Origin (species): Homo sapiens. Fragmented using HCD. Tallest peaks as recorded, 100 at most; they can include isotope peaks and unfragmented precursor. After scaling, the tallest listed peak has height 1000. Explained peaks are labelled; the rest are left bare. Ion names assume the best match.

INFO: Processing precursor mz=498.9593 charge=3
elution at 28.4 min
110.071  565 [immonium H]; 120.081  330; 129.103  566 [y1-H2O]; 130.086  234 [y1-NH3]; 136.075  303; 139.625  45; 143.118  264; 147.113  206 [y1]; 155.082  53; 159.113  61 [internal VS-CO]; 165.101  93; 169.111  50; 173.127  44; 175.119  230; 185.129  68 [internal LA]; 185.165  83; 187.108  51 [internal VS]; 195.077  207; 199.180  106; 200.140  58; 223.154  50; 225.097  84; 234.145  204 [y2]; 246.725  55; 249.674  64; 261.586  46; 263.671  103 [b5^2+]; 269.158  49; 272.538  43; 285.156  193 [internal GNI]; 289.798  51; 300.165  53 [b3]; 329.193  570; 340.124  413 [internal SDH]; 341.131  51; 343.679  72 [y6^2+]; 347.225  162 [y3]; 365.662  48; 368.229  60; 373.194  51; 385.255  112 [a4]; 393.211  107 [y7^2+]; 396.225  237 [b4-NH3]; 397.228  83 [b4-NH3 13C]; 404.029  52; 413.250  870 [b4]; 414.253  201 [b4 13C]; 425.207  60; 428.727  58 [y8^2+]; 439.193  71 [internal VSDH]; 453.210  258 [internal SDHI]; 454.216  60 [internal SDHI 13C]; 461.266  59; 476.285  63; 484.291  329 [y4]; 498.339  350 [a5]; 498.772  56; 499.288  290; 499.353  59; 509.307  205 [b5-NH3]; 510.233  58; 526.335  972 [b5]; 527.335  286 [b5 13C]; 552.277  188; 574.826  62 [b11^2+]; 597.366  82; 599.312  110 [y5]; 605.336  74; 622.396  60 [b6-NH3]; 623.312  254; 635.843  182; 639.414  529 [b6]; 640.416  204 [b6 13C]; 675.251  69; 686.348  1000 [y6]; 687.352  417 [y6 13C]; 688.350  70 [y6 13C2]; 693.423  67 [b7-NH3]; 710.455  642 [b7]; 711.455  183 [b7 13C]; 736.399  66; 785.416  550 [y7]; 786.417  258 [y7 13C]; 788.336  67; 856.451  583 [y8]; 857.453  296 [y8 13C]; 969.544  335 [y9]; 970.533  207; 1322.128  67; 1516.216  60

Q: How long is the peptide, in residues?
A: It has 14 residues.

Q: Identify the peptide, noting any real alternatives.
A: KGNIILAVSDHISK [very strong]

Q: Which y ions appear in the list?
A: y1, y2, y3, y4, y5, y6, y7, y8 and y9.

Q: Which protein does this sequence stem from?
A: Constitutive coactivator of peroxisome proliferator-activated receptor gamma (FAM120B, Q96EK7), residues 260 to 273.

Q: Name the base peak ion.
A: m/z: 686.348 | Ion: y6 | Description: the last 6 residues (SDHISK), charge 1+

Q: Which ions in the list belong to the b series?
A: b3, b4, b5, b6, b7 and b11.